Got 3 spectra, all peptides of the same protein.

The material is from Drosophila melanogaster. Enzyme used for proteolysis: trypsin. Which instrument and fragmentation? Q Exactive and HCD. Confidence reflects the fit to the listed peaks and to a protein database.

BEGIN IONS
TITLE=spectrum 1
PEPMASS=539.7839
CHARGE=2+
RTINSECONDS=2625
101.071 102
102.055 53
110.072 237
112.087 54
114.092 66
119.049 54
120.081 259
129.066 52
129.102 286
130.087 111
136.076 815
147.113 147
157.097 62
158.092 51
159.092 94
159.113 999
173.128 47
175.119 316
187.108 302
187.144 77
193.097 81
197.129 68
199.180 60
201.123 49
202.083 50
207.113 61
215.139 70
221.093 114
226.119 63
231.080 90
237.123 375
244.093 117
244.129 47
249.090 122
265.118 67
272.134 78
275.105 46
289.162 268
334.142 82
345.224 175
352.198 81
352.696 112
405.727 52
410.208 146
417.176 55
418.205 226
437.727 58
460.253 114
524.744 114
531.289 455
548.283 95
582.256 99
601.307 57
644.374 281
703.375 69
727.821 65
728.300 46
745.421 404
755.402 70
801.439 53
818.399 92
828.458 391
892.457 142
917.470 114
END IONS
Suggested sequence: SVM[+15.9949]TLLENR
Chance of being right: 0.99
Close rivals: none
Fragment annotation: {"immonium E": 102.055, "immonium R-NH3": 112.087, "y1-NH3": 158.092, "a2": 159.113, "y1": 175.119, "b2": 187.108, "y2-NH3": 272.134, "y2": 289.162, "b3": 334.142, "b4-H2O": 417.176, "y3": 418.205, "y7-H2O^2": 437.727, "y4": 531.289, "y5": 644.374, "y6": 745.421, "y7-CH4SO": 828.458, "y7": 892.457}

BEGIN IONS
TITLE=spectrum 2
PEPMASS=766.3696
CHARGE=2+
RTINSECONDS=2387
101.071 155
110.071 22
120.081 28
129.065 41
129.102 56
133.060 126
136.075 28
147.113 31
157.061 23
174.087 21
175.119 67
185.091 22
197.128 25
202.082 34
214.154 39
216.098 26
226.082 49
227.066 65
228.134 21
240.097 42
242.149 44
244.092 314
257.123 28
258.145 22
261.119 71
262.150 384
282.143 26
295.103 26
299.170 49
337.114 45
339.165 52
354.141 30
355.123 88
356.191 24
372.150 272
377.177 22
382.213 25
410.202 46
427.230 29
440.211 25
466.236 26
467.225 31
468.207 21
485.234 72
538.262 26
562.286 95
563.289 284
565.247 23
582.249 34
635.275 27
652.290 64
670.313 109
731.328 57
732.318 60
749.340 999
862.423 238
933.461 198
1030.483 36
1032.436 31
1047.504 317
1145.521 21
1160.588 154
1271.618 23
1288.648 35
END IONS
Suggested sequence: DQQLNALPSSTDSR
Chance of being right: 0.99
Close rivals: none
Fragment annotation: {"immonium Q": 101.071, "y1": 175.119, "PS internal": 185.091, "QL-CO internal": 214.154, "a2": 216.098, "b2-H2O": 226.082, "b2-NH3": 227.066, "LN internal": 228.134, "QL internal": 242.149, "b2": 244.092, "QQ internal": 257.123, "y2": 262.150, "LNA internal": 299.170, "b3-H2O": 354.141, "b3-NH3": 355.123, "QLN internal": 356.191, "b3": 372.150, "y3": 377.177, "QLNA internal": 427.230, "b4-H2O": 467.225, "b4-NH3": 468.207, "b4": 485.234, "b5-NH3": 582.249, "y6": 652.290, "b6": 670.313, "y7-H2O": 731.328, "y7-NH3": 732.318, "y7": 749.340, "y8": 862.423, "y9": 933.461, "y10-NH3": 1030.483, "y10": 1047.504, "y11": 1160.588, "y12-NH3": 1271.618, "y12": 1288.648}

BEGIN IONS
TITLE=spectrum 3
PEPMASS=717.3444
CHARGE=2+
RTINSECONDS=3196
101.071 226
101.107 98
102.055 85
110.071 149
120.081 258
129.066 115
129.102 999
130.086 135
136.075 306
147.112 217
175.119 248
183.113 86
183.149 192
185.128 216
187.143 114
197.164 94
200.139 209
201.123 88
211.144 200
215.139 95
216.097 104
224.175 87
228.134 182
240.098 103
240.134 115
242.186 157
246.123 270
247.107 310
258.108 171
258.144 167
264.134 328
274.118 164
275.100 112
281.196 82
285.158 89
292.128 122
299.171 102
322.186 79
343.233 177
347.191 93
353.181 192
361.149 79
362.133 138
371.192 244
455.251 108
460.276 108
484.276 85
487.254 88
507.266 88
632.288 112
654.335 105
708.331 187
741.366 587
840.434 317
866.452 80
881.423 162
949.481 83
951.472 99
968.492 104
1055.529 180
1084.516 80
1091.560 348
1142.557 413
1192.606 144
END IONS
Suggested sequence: QYSSQVSFNAFR
Chance of being right: 0.99
Close rivals: none
Fragment annotation: {"a1": 101.071, "immonium F": 120.081, "immonium Y": 136.075, "y1": 175.119, "a2": 264.134, "b2-H2O": 274.118, "b2-NH3": 275.100, "b2": 292.128, "y2": 322.186, "b3-H2O": 361.149, "b3-NH3": 362.133, "y4": 507.266, "y5": 654.335, "precursor-H2O^2": 708.331, "y6": 741.366, "y7": 840.434, "y8-NH3": 951.472, "y8": 968.492, "y9": 1055.529, "y10": 1142.557}

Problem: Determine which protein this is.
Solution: Protein spindle-F (spn-F, Q9V9Y9).

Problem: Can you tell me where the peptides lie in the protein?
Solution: DQQLNALPSSTDSR (124-137), SVMTLLENR (233-241), QYSSQVSFNAFR (319-330).

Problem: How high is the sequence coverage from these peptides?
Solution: Sequence coverage: 35/364 residues, 10%.